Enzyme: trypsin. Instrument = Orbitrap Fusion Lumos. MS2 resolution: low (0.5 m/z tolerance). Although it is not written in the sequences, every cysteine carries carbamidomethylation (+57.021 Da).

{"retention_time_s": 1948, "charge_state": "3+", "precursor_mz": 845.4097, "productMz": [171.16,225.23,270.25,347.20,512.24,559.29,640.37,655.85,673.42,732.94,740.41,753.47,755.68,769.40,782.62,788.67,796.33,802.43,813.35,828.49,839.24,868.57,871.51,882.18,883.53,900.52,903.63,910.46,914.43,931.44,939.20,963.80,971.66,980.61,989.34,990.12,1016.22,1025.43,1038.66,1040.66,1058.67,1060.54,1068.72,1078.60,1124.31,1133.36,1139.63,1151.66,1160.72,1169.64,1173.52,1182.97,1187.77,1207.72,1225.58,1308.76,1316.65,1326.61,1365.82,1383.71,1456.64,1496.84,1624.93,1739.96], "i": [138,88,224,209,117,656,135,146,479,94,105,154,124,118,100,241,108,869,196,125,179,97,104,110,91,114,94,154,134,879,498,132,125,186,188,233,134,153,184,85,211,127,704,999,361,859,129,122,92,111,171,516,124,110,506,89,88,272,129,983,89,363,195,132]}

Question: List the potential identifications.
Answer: GIVESATHDKLGTFFEENPDTAR
Match confidence: 99%
Other contenders: none close

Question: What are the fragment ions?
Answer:
ion	m/z
b2+	171.16
b3+	270.25
y3+	347.20
y5+	559.29
b7-H2O+	640.37
y6+	673.42
y7+	802.43
y14++	813.35
b9+	910.46
y8-NH3+	914.43
y8+	931.44
y16++	939.20
y17++	989.34
y18-H2O++	1016.22
y18++	1025.43
b10+	1038.66
y9-H2O+	1060.54
y19++	1068.72
y9+	1078.60
y20-H2O++	1124.31
y20++	1133.36
b11+	1151.66
y21++	1182.97
y10+	1225.58
y11+	1326.61
y12+	1383.71
y13+	1496.84
y14+	1624.93
y15+	1739.96

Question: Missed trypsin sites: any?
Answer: Count: 1. Location: after K10.

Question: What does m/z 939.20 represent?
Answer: m/z 939.20 is assigned as y16++, that is, the last 16 residues (HDKLGTFFEENPDTAR), charge 2+.